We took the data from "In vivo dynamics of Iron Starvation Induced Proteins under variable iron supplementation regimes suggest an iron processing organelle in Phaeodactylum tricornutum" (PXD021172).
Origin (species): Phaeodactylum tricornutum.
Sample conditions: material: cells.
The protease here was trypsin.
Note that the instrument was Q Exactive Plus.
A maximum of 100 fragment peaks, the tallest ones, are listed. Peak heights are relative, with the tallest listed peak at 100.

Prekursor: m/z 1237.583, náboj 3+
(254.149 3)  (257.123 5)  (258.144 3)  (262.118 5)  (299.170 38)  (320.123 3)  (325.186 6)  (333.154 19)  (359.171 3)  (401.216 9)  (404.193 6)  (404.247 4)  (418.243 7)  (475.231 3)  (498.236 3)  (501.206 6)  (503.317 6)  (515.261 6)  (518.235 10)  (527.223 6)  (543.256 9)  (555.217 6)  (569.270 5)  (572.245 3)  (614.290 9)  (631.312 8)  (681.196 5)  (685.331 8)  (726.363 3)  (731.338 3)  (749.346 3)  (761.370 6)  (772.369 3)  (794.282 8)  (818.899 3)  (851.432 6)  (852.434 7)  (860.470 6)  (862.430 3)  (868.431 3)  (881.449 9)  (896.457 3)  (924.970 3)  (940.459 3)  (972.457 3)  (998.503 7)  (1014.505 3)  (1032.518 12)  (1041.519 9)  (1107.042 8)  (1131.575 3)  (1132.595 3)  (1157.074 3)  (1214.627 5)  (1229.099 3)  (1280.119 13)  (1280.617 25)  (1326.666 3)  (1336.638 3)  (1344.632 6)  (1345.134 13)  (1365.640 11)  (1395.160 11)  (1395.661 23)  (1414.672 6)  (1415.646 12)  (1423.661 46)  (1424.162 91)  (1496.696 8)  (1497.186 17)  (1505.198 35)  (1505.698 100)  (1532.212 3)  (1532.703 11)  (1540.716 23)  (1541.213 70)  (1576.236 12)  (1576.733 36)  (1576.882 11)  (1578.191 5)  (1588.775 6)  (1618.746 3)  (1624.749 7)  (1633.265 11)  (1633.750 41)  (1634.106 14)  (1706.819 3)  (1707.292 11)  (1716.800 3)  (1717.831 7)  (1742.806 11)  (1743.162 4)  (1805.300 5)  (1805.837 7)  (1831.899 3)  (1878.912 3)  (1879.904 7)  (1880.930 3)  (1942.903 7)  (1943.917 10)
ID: INAFNAAYGTESC[+57.0215]VMSFIVNRPSNE[+57.0215]PGFYLER
How sure: 35%
Measured neutral mass: 3709.727 Da
Peaks accounted for:
| m/z | ion |
|---|---|
| 257.123 | internal NAA |
| 299.170 | b3 |
| 333.154 | internal NAF |
| 404.193 | internal AFNA |
| 543.256 | b5-NH3 |
| 614.290 | b6-NH3 |
| 631.312 | b6 |
| 685.331 | b7-NH3 |
| 761.370 | y12++ |
| 881.449 | y7 |
| 1032.518 | y17-H2O++ |
| 1041.519 | y17++ |
| 1107.042 | y18++ |
| 1280.119 | y21++ |
| 1280.617 | y21++ 13C |
| 1344.632 | y22++ |
| 1345.134 | y22++ 13C |
| 1365.640 | y11 |
| 1395.160 | y23++ |
| 1395.661 | y23++ 13C |
| 1414.672 | y24-H2O++ |
| 1415.646 | b25++ |
| 1423.661 | y24++ |
| 1424.162 | y24++ 13C |
| 1496.696 | y25-NH3++ |
| 1497.186 | y25-NH3++ 13C |
| 1505.198 | y25++ |
| 1505.698 | y25++ 13C |
| 1532.212 | y26-NH3++ |
| 1540.716 | y26++ |
| 1541.213 | y26++ 13C |
| 1576.236 | y27++ |
| 1576.733 | y27++ 13C |
| 1618.746 | y13-NH3 |
| 1624.749 | y28-NH3++ |
| 1633.265 | y28++ |
| 1717.831 | y14-NH3 |